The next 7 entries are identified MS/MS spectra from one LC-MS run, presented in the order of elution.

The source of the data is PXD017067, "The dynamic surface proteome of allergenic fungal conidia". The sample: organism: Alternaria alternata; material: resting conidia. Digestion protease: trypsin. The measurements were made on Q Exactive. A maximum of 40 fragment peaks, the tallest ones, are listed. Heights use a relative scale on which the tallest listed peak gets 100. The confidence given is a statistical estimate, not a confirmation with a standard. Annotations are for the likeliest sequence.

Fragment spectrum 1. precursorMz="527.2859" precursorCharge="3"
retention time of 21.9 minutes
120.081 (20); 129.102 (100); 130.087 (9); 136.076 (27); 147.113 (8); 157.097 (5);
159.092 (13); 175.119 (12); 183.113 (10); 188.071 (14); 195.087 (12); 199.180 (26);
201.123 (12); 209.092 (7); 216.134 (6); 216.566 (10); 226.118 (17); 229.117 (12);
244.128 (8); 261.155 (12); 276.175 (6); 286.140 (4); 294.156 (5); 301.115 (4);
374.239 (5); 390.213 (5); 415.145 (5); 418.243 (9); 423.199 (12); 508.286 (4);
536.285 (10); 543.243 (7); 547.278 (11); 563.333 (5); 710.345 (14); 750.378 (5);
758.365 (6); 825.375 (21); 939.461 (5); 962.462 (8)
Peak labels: y1-H2O 129.102; b4 423.199; b2 195.087; y2 261.155; b5 536.285; y1-NH3 130.087; y1 147.113; y2-NH3 244.128; b3 294.156; y3 374.239; a5 508.286
Rank 1: HGVELKEANDILNK
Reliability: 99%

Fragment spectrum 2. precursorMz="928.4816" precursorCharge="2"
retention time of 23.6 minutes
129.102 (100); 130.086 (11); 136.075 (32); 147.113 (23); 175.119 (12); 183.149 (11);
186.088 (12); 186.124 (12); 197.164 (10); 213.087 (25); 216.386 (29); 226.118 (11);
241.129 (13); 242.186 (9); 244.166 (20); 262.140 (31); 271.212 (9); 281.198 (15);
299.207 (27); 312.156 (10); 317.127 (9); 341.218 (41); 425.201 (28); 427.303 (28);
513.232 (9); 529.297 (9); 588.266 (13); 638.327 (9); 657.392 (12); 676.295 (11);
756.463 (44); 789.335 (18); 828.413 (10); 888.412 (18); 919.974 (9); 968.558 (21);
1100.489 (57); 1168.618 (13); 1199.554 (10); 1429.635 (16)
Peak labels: y1-H2O 129.102; y9 1100.489; b7 756.463; imm. Y 136.075; y2 262.140; y3 425.201; b4 427.303; b3 299.207; internal PD 213.087; y1 147.113; y6 789.335; y7 888.412; y12 1429.635; b3-H2O 281.198; y4 588.266; b6 657.392; b2 186.124; y1-NH3 130.086; internal PDVSNY 676.295; y10 1199.554; internal VPD 312.156; internal PDVSN 513.232; a3 271.212; internal IK 242.186
Rank 1: KGIKTEVPDVSNYYDK
Reliability: 90%

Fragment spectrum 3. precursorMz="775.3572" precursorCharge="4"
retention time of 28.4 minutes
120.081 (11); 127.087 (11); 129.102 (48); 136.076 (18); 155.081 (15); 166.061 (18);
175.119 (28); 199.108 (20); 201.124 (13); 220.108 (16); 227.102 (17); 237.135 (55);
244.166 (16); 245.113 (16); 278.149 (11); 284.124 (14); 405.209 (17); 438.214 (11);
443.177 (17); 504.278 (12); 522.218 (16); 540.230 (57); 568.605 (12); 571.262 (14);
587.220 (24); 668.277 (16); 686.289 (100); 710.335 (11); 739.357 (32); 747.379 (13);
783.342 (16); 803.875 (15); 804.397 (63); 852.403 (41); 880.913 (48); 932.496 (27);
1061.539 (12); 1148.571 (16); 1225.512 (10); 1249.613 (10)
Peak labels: b7 686.289; y7 804.397; internal PPTED 540.230; b2 237.135; y17^2 880.913; y16^2 852.403; y14^2 739.357; y1 175.119; y8 932.496; internal PT 199.108; imm. Y 136.076; y3 405.209; internal PTED 443.177; internal PE 227.102; y10 1148.571; b8 783.342; b7-H2O 668.277; internal GP 155.081; y15^2 803.875; b6 571.262; internal GPE 284.124; y6 747.379; internal VT 201.124; y4 504.278; y16^3 568.605; y9 1061.539; internal GP-CO 127.087; b12 1225.512; y11 1249.613
Rank 1: VHGGGYDPPTEDLGPEGGNTSEKGGWVTER
Reliability: 99%

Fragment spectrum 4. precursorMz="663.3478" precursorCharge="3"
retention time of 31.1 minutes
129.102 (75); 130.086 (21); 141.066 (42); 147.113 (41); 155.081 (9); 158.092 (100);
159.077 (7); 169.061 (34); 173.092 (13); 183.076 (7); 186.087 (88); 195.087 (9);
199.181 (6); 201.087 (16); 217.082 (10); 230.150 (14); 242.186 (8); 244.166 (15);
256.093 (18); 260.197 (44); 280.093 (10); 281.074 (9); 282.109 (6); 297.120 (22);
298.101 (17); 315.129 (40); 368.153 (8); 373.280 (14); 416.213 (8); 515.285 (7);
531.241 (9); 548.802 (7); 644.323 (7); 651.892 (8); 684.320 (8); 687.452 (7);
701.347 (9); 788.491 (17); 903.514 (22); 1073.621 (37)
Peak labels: a2 158.092; b2 186.087; y1-H2O 129.102; y2 260.197; y1 147.113; b3 315.129; y10 1073.621; b2-NH3 169.061; b3-H2O 297.120; y8 903.514; y1-NH3 130.086; b3-NH3 298.101; y7 788.491; internal AE 201.087; internal TK 230.150; y3 373.280; internal AE-CO 173.092; internal DT 217.082; b4-H2O 368.153; internal ADTK 416.213; y2-H2O 242.186; internal AE-H2O 183.076
Rank 1: NAEANADTKGLDTSNLIIK
Reliability: 99%

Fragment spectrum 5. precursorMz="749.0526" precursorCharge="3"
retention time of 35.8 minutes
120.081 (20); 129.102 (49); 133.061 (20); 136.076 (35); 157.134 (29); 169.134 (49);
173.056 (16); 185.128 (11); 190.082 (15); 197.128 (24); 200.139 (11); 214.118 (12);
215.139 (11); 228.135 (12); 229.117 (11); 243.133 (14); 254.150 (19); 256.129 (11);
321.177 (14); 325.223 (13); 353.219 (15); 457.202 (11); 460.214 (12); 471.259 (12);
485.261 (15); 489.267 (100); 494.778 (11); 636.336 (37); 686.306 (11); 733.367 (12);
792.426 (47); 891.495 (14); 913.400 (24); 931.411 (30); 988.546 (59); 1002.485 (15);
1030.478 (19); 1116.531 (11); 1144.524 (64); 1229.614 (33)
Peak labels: y5 489.267; b11 1144.524; y10 988.546; internal PV-CO 169.134; y1-H2O 129.102; y8 792.426; y6 636.336; b9 931.411; internal PV 197.128; b9-H2O 913.400; imm. F 120.081; b10 1030.478; internal PVG 254.150; internal PVGV 353.219; a10 1002.485; y3 321.177; y9 891.495; internal NI 228.135; y5-H2O 471.259; b4 460.214; internal VN 214.118; b6 686.306; a11 1116.531; y10^2 494.778; b9-H2O^2 457.202; internal PAS 256.129; internal NI-CO 200.139
Rank 1: SSERPETGSVNIPVGVFPASSK
Reliability: 99%

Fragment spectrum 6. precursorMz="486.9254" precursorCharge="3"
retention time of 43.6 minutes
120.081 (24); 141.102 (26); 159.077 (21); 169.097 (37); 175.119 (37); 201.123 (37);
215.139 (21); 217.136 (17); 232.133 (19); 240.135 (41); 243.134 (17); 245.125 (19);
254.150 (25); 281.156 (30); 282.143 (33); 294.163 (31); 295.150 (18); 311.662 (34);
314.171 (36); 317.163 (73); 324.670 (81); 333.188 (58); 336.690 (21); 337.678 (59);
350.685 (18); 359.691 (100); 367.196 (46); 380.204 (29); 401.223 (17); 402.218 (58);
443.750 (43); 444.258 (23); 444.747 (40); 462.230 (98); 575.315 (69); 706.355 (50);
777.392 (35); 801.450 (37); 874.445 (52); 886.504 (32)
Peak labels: y4 462.230; y5 575.315; y3 333.188; y8 874.445; y6 706.355; b3-H2O 240.135; y1 175.119; internal VVD 314.171; y7 777.392; b2 159.077; y2-NH3 245.125
Rank 1: GTVVDIPAMIEASR
Reliability: 99%

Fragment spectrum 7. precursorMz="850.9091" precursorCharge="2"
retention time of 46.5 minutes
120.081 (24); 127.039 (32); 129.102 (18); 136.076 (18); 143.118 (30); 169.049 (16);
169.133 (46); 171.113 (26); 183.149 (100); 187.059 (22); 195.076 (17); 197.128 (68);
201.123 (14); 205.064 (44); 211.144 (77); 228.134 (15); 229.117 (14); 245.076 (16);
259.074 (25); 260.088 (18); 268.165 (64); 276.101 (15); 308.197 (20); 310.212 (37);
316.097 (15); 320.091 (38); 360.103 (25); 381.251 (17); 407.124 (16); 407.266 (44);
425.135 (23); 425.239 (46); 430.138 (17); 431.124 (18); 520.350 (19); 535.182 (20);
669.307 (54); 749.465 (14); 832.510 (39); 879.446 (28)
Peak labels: b3 268.165; a2 143.118; b2 171.113; y4 425.135; y5-H2O 535.182; y3-H2O 260.088; b4 381.251; y4-H2O 407.124
Rank 1: AVPLPVIDEDVQM(+15.99)GDS
Reliability: 90%